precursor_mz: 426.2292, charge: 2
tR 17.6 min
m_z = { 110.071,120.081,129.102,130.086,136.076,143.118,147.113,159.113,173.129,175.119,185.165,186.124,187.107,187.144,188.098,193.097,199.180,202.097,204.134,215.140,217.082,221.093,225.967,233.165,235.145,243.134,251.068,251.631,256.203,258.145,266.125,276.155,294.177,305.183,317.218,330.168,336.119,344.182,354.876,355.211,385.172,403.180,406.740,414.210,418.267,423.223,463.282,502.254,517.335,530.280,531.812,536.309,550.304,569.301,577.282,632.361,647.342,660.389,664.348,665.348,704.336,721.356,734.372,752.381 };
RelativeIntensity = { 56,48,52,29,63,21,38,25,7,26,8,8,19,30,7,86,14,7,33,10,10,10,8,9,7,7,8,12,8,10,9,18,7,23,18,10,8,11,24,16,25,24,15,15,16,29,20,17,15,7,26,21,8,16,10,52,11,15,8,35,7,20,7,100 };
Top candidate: VSELFEK [very high, 99%]
Molecular formula: C39H62N8O13
Theoretical neutral mass: 850.4436 Da
Cleavages seen: 6 of 6
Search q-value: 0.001
Observed mass: 850.444 Da
Ions assigned: 752.381 = y6; 129.102 = y1-H2O; 120.081 = F immonium; 147.113 = y1; 665.348 = y5; 423.223 = y3; 130.086 = y1-NH3; 159.113 = a2; 536.309 = y4; 187.107 = b2; 276.155 = y2; 647.342 = y5-H2O; 330.168 = internal SEL; 258.145 = y2-H2O; 734.372 = y6-H2O
Further peaks fit a co-eluting peptide: HQHVIETLIGK, 3+, precursor 425.58. Ions: 204.134 = y2; 266.125 = b2; 317.218 = y3; 403.180 = b3; 502.254 = b4; 660.389 = y6

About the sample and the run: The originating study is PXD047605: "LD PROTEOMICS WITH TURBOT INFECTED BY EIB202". This sample is of Scophthalmus maximus origin. Conditions of this sample: material: liver lipid droplets; time: 48 hours post-injection; treatment: PBS injection (control). Digestion was done with trypsin. The measurements used Q Exactive HF as the mass spectrometer and HCD for fragmentation.